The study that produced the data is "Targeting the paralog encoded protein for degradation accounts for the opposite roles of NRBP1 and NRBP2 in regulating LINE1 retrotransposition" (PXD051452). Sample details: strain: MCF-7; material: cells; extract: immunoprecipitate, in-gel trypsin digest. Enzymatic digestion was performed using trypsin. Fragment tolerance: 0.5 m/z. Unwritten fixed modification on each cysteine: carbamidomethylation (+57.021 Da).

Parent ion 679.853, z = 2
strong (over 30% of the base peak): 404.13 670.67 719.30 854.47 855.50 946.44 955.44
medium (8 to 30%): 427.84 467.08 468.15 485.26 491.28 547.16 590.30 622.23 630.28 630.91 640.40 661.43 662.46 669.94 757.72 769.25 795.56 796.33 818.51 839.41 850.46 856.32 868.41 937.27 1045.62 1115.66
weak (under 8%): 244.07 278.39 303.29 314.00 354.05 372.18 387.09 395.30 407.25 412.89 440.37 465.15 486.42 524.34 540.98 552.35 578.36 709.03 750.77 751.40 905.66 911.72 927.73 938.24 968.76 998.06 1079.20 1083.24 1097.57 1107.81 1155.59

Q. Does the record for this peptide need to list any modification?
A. No reportable modification.

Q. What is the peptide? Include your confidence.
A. {"EALVQVEVSCPK": "99%"}

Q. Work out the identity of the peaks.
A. 244.07 = y2, 314.00 = b3, 387.09 = y3-NH3, 395.30 = b4-H2O, 404.13 = y3, 491.28 = y4, 524.34 = b5-NH3, 590.30 = y5, 622.23 = b6-H2O, 640.40 = b6, 670.67 = precursor-H2O++, 719.30 = y6, 751.40 = b7-H2O, 769.25 = b7, 818.51 = y7, 850.46 = b8-H2O, 868.41 = b8, 946.44 = y8, 955.44 = b9, 1045.62 = y9, 1097.57 = b10-H2O, 1115.66 = b10